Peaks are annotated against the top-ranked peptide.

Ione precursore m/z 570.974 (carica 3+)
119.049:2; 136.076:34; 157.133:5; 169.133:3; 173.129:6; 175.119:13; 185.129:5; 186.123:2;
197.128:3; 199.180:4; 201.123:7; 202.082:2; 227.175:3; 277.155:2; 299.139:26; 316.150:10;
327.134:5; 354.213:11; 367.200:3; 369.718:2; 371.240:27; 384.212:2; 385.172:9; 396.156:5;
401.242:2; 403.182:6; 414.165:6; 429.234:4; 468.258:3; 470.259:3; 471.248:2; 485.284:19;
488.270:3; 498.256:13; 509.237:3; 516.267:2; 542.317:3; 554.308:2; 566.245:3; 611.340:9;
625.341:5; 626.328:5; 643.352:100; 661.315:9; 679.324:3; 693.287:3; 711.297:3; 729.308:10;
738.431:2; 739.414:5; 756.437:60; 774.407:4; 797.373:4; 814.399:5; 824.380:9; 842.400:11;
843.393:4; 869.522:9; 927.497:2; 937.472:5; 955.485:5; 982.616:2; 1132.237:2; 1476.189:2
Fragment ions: {"175.119": "y1", "371.240": "y3", "186.123": "y3 2+", "485.284": "y4", "643.352": "y6", "756.437": "y7", "869.522": "y8", "982.616": "y9", "327.134": "b2", "414.165": "b3", "729.308": "b6", "842.400": "b7", "955.485": "b8", "354.213": "y3-NH3", "468.258": "y4-NH3", "554.308": "y5-H2O", "625.341": "y6-H2O", "626.328": "y6-NH3", "738.431": "y7-H2O", "739.414": "y7-NH3", "369.718": "y7-H2O 2+", "396.156": "b3-H2O", "509.237": "b4-H2O", "711.297": "b6-H2O", "824.380": "b7-H2O", "937.472": "b8-H2O", "299.139": "a2", "814.399": "a7", "157.133": "internal LA-CO", "169.133": "internal PV-CO", "173.129": "internal SL-CO", "185.129": "internal LA", "197.128": "internal PV", "199.180": "internal LL-CO", "201.123": "internal SL", "202.082": "internal SN", "227.175": "internal LL", "316.150": "internal LSD", "403.182": "internal SLSD", "429.234": "internal LSDL", "136.076": "Y immonium"}
Interpretation: YYSLSDLLLASNPVR
ID confidence: 99%
Mods: none
Molecular formula: C78H123N19O24
Monoisotopic mass: 1709.8988 Da
Intensity explained: 83%
Cleavages seen: 9 of 14
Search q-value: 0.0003
Protein: Fasciclin-like arabinogalactan protein 6 (FLA6, Q9SIL7)
Order not fixed by the main ion series: L4-D6, A10-S11, P13-V14

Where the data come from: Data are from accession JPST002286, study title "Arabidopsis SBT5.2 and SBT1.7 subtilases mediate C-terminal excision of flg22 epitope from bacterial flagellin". Conditions of this sample: organism: Arabidopsis thaliana; strain: Columbia; material: native 2D gel piece of submerged culture medium; genotype: wild type; medium: B5 liquid medium with 1% sucrose; extract: in-gel Lys-C/trypsin digest. For digestion, trypsin was used. MS instrument: Q Exactive | fragmentation: HCD.